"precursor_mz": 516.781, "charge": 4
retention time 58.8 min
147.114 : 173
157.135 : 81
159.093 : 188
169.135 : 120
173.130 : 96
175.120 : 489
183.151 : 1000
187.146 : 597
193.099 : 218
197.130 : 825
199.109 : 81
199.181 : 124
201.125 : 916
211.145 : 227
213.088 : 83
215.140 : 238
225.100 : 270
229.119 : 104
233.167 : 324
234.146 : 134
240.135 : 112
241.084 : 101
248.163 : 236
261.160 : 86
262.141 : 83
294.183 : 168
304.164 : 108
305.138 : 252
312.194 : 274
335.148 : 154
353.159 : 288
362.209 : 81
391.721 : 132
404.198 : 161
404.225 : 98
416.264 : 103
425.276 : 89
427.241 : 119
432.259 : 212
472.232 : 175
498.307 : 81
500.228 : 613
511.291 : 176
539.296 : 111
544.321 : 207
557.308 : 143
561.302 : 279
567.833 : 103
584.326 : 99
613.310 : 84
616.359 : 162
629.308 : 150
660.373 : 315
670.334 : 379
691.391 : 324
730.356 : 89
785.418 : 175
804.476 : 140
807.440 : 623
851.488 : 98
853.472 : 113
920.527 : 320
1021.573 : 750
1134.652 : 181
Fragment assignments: y1 = 175.120, b2 = 225.100, int(PIT-18) = 294.183, y2 = 304.164, int(PIT) = 312.194, b3-18 = 335.148, b3 = 353.159, int(TLF) = 362.209, y6^2 = 404.225, int(PITL) = 425.276, y3 = 432.259, a4 = 472.232, b4 = 500.228, y8^2 = 511.291, y4 = 561.302, y9^2 = 567.833, b5 = 613.310, y10^2 = 616.359, y5 = 660.373, b6 = 670.334, y6 = 807.440, y7 = 920.527, y8 = 1021.573, y9 = 1134.652
Top hit: HSQFIGYPITLFVEKER
Confidence: 99%
Modifications: none; Formula: C97H146N24O26; Explained intensity: 43%; Source protein: Heat shock protein HSP 90-alpha (HSP90AA1, P07900); Protein positions: 210-226; Order taken from the database: H1-S2

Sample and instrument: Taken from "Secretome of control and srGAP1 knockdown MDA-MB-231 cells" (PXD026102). Organism of origin: Homo sapiens. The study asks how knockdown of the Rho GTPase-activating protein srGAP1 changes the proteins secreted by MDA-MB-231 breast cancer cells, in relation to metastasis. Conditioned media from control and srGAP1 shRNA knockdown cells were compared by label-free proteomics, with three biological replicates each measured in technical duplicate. Experimental condition: strain: MDA-MB-231; material: conditioned medium (secretome); health: breast cancer; time: 48 h conditioning. Digestion protease: trypsin. These spectra were measured on Q Exactive HF.